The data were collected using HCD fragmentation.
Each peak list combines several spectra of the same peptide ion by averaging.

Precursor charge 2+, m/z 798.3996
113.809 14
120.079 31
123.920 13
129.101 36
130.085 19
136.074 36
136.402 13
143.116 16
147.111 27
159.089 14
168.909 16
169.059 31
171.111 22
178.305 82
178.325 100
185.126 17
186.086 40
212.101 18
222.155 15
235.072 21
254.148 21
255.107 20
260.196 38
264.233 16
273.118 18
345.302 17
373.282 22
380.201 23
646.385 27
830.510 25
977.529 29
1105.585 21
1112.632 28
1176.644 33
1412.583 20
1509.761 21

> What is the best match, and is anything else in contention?
* GQSM[+15.9949]AQM[+15.9949]ALSWLLK (0.99)

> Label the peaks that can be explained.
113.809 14 unknown
120.079 31 unknown
123.920 13 unknown
129.101 36 y1-18
130.085 19 y1-17
136.074 36 unknown
136.402 13 unknown
143.116 16 unknown
147.111 27 y1
159.089 14 imm. W
168.909 16 unknown
169.059 31 b2-17
171.111 22 unknown
178.305 82 unknown
178.325 100 unknown
185.126 17 unknown
186.086 40 b2
212.101 18 unknown
222.155 15 unknown
235.072 21 unknown
254.148 21 unknown
255.107 20 b3-18
260.196 38 y2
264.233 16 unknown
273.118 18 b3
345.302 17 unknown
373.282 22 y3
380.201 23 unknown
646.385 27 y5
830.510 25 y7
977.529 29 y8
1105.585 21 y9
1112.632 28 y10-64
1176.644 33 y10
1412.583 20 unknown
1509.761 21 unknown